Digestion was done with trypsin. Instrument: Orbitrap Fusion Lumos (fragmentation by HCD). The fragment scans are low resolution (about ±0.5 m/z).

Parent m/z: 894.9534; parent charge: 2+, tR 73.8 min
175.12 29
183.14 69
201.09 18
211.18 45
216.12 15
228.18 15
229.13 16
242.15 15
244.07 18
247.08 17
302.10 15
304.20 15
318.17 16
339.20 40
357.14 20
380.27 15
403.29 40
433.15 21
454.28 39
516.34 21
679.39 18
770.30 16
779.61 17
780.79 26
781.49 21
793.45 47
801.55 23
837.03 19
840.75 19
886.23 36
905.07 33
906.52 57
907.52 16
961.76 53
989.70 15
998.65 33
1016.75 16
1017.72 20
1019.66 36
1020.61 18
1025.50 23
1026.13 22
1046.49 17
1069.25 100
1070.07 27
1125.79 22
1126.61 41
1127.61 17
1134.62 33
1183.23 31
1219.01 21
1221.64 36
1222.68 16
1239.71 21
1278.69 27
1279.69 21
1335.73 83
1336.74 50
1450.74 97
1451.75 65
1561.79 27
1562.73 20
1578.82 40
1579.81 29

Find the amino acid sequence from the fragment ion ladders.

Converting the precursor at m/z 894.9534 (2+) to neutral mass gives 1787.892 Da.

y ladder as read from the C-terminus, with water plus a proton (19.018) as the base:
y1 175.12: +156.10 = R
y2 304.20: +129.08 = E
y3 403.29: +99.09 = V
y4 516.34: +113.05 = L/I
y5 679.39: +163.05 = Y
y6 793.45: +114.06 = N
y7 906.52: +113.07 = L/I
y8 1019.66: +113.14 = L/I
y9 1134.62: +114.96 = D
y10 1221.64: +87.02 = S
y11 1278.69: +57.05 = G
y12 1335.73: +57.04 = G
y13 1450.74: +115.01 = D
y14 1578.82: +128.08 = K/Q
From the final y ion to the whole peptide (MH+): 210.08 = a gap consistent with L/I + P

With a proton (1.007) as the starting point, the b ladder from the N-terminus reads:
b2 211.18: +210.17 = a gap consistent with L/I + P
b3 339.20: +128.02 = K/Q
b4 454.28: +115.08 = D
b 770.30: +316.02 = a gap (residues unknown)

What the steps support is [210.17 Da](K/Q)DGGSDLLNYLVER; they leave the rest open. I and L are not distinguished.

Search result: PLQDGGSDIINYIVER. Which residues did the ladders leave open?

210.17 = PL (calculated 210.137)
Its calculated mass is 1787.905 Da, and the precursor gives 1787.892.

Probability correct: 90%
Ions assigned: {"1450.74": "y13", "1335.73": "y12", "183.14": "a2", "1451.75": "y13+i", "906.52": "y7", "1336.74": "y12+i", "793.45": "y6", "211.18": "b2", "403.29": "y3", "1578.82": "y14", "339.20": "b3", "454.28": "b4", "1019.66": "y8", "1221.64": "y10", "886.23": "precursor-H2O^2", "1134.62": "y9", "1579.81": "y14+i", "175.12": "y1", "1278.69": "y11", "1561.79": "y14-NH3", "516.34": "y4", "1279.69": "y11+i", "1562.73": "y14-NH3+i", "679.39": "y5", "1020.61": "y8+i", "1222.68": "y10+i", "770.30": "b8", "907.52": "y7+i", "304.20": "y2"}